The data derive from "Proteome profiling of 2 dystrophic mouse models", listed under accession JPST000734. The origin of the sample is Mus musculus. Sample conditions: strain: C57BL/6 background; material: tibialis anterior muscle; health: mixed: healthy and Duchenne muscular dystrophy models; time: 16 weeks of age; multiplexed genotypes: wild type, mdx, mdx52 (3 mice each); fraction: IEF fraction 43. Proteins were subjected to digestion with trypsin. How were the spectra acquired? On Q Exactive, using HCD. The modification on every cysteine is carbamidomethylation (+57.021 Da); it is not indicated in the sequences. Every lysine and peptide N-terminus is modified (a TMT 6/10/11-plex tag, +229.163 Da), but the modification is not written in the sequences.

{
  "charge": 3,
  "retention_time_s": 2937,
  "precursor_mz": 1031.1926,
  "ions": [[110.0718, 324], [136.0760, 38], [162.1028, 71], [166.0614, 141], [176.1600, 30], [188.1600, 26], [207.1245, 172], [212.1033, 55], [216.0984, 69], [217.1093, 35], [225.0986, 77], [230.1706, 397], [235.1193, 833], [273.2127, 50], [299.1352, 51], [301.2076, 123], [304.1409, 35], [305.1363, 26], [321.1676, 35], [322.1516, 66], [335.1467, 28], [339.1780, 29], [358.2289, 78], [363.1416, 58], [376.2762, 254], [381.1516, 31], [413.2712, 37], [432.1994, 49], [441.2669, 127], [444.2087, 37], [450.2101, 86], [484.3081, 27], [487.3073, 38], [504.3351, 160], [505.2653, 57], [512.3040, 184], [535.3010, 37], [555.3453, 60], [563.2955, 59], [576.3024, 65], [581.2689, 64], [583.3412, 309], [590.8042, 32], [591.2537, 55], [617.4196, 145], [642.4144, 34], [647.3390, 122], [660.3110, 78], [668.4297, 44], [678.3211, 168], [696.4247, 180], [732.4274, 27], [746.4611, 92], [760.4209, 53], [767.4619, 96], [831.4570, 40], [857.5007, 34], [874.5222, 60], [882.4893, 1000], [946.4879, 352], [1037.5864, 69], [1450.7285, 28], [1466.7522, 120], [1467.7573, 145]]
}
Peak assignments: 376.2762 (y1), 504.3351 (y2), 617.4196 (y3), 746.4611 (y4), 874.5222 (y5), 1037.5864 (y6), 1466.7522 (y10), 301.2076 (b1), 358.2289 (b2), 505.2653 (b3), 576.3024 (b4), 647.3390 (b5), 760.4209 (b6), 831.4570 (b7), 946.4879 (b8), 590.8042 (b10++), 487.3073 (y2-NH3), 857.5007 (y5-NH3), 441.2669 (b3-CH4SO), 512.3040 (b4-CH4SO), 583.3412 (b5-CH4SO), 696.4247 (b6-CH4SO), 767.4619 (b7-CH4SO), 882.4893 (b8-CH4SO), 273.2127 (a1), 732.4274 (a6), 299.1352 (int PNS), 304.1409 (int PHS-H2O), 322.1516 (int PHS), 444.2087 (int SQLD), 450.2101 (int PHSQ), 563.2955 (int PHSQL), 678.3211 (int PHSQLD), 110.0718 (immonium H), 136.0760 (immonium Y), 230.1706 (whole tag), 1467.7573 (y10 iso1)
Candidates:
- AGM(+15.99)AAIADPHSQLDPNSMYQELQK with an M+2 precursor (0.98)
Calculated monoisotopic mass: 3088.5364 Da; Matched intensity: 70%; Bond coverage: 16 of 23; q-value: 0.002; From protein: Long-chain fatty acid transport protein 1 (Slc27a1, Q60714); Residues: 551-574; Species: Mus musculus